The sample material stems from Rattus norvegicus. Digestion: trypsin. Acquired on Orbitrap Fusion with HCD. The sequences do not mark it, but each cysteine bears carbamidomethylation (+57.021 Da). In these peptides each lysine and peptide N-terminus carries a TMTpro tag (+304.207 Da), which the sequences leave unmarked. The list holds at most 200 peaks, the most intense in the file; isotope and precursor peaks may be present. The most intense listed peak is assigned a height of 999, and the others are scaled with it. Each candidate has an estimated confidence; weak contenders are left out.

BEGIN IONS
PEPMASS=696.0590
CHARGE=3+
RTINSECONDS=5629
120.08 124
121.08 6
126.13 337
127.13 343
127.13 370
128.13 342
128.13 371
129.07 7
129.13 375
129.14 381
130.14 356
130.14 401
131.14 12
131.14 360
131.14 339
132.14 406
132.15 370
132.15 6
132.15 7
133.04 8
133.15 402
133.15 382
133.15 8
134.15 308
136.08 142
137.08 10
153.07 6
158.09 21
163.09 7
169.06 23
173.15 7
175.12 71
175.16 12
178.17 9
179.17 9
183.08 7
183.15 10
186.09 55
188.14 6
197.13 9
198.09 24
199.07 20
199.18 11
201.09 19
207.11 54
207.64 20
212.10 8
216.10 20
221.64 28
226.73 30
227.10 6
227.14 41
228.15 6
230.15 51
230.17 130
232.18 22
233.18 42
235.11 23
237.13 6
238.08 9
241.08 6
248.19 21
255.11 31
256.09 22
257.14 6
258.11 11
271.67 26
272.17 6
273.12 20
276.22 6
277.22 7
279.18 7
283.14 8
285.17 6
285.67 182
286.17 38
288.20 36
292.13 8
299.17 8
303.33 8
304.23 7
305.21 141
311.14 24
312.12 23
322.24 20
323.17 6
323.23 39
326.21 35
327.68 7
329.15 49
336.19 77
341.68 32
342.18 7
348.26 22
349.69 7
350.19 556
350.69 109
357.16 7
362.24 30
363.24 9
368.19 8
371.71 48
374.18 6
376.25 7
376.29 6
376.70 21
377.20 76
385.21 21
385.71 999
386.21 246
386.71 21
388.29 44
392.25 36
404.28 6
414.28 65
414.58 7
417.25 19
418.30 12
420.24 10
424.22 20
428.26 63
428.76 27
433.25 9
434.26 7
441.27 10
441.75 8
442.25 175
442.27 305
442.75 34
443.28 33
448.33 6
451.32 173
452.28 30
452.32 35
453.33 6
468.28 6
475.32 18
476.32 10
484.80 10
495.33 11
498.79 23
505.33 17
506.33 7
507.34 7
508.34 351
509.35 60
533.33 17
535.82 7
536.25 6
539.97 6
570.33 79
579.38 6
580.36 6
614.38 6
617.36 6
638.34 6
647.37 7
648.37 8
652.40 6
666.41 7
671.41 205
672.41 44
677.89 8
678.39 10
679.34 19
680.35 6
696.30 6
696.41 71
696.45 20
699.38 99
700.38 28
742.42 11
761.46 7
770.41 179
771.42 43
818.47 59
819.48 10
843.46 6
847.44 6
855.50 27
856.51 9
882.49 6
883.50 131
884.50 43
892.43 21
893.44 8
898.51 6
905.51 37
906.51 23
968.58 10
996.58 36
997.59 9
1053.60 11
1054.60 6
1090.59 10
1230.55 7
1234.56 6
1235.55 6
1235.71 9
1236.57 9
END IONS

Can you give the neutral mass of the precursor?
2085.155 Da = 3 × (m/z − 1.00728).

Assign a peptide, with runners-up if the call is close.
HQEALIGQSFYGK 0.99

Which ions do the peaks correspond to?
y1 = 451.32; y2 = 508.34; y3 = 671.41; y4 = 818.47; y5 = 905.51; y7 = 1090.59; b1 = 442.27; b1 2+ = 221.64; b2 = 570.33; b2 2+ = 285.67; b3 = 699.38; b3 2+ = 350.19; b4 = 770.41; b4 2+ = 385.71; b5 = 883.50; b5 2+ = 442.25; b6 = 996.58; b6 2+ = 498.79; b7 = 1053.60; b3-NH3 2+ = 341.68; b4-H2O 2+ = 376.70; b4-NH3 2+ = 377.20; b5-H2O 2+ = 433.25; a1 = 414.28; a4 = 742.42; a5 = 855.50; a6 = 968.58; internal GQ-CO = 158.09; internal EA-H2O = 183.08; internal GQ = 186.09; internal QS-H2O = 198.09; internal EA = 201.09; internal SF-CO = 207.11; internal QS = 216.10; internal SF = 235.11; internal GQS-H2O = 255.11; internal QE = 258.11; internal GQS = 273.12; internal IGQ = 299.17; internal QEA-H2O = 311.14; internal QEA = 329.15; imm. F = 120.08; imm. Y = 136.08; whole tag = 305.21; tag reporter = 126.13; tag reporter = 127.13; tag reporter = 127.13; tag reporter = 128.13; tag reporter = 128.13; tag reporter = 129.13; tag reporter = 129.14; tag reporter = 130.14; tag reporter = 130.14; tag reporter = 131.14; tag reporter = 131.14; tag reporter = 131.14; tag reporter = 132.14; tag reporter = 132.15; tag reporter = 132.15; tag reporter = 132.15; tag reporter = 133.15; tag reporter = 133.15; tag reporter = 133.15; tag reporter = 134.15; imm. F 13C = 121.08; imm. Y 13C = 137.08; b2 2+ 13C = 286.17; b3-NH3 2+ 13C = 342.18; b3 2+ 13C = 350.69; b4 2+ 13C = 386.21; b4 2+ 13C2 = 386.71; b5 2+ 13C = 442.75; b1 13C = 443.28; y1 13C = 452.32; y1 13C2 = 453.33; y2 13C = 509.35; y3 13C = 672.41; b3 13C = 700.38; b4 13C = 771.42; y4 13C = 819.48; a5 13C = 856.51; b5 13C = 884.50; y5 13C = 906.51; b6 13C = 997.59; b7 13C = 1054.60